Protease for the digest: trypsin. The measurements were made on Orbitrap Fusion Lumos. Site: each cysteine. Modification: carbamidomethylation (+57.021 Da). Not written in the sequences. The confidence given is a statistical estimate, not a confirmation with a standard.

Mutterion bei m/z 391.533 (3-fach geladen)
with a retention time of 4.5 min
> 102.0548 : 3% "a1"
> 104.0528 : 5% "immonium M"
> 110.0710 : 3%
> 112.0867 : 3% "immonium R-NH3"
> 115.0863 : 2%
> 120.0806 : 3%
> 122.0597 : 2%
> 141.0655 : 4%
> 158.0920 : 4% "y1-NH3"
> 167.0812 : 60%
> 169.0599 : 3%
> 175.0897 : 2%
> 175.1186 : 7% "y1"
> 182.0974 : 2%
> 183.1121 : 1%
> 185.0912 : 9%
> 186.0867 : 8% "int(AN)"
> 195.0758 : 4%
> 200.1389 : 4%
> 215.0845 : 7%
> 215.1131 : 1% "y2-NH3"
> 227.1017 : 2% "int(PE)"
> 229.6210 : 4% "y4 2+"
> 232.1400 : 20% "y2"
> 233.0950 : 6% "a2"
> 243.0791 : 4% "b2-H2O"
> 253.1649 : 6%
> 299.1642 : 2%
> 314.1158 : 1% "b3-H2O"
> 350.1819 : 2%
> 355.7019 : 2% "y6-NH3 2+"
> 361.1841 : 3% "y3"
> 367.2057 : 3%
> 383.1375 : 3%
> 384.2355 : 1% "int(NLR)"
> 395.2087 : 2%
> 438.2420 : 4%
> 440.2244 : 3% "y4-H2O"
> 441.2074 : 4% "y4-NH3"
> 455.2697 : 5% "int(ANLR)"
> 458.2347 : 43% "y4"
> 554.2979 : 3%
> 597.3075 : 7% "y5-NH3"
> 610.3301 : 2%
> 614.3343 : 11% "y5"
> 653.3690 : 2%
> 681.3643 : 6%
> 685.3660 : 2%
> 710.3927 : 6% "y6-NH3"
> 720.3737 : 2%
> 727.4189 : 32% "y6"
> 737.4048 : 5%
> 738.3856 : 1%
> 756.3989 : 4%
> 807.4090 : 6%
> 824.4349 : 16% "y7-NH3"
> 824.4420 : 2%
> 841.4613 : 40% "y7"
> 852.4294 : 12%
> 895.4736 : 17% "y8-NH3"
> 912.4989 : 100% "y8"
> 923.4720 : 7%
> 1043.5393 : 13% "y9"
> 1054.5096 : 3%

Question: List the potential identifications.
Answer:
* EMANLRPEGR [99%]